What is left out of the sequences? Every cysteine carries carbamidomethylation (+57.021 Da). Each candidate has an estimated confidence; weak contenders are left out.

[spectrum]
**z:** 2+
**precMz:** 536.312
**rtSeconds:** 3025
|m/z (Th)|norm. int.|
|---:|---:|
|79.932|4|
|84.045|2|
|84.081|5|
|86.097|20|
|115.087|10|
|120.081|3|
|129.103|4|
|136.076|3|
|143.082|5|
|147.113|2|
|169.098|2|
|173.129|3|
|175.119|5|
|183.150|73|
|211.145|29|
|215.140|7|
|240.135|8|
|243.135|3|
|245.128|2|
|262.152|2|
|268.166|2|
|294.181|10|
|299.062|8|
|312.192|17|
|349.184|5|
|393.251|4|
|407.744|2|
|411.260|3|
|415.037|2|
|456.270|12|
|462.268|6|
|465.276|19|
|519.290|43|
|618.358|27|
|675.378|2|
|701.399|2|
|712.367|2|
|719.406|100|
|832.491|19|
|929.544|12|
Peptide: AAPITVGLSSR, 0.99
Modifications: none
Elemental formula: C46H82N14O15
Intensity explained: 90%
Backbone bonds with an ion: 9 of 10
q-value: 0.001
Precursor neutral mass: 1070.609 Da
Peptide ends: one end was not made by the enzyme
Order not shown by the fragments: none
Ions assigned: 86.10 L/I immonium, 115.09 a2, 143.08 b2, 169.10 AP internal, 175.12 y1, 183.15 PI-CO internal, 211.15 PI internal, 215.14 IT internal, 240.14 b3, 245.13 y2-NH3, 262.15 y2, 294.18 PIT-H2O internal, 312.19 PIT internal, 349.18 y3, 407.74 y8-H2O++, 411.26 PITV internal, 456.27 y9-H2O++, 462.27 y4, 465.28 y9++, 519.29 y5, 618.36 y6, 701.40 y7-H2O, 719.41 y7, 832.49 y8, 929.54 y9

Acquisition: organism=Segatella baroniae B14. The sample: strain: B14; material: cells; medium: M2-B. Protease for the digest: trypsin. Instrument: Q Exactive HF (fragmentation by HCD).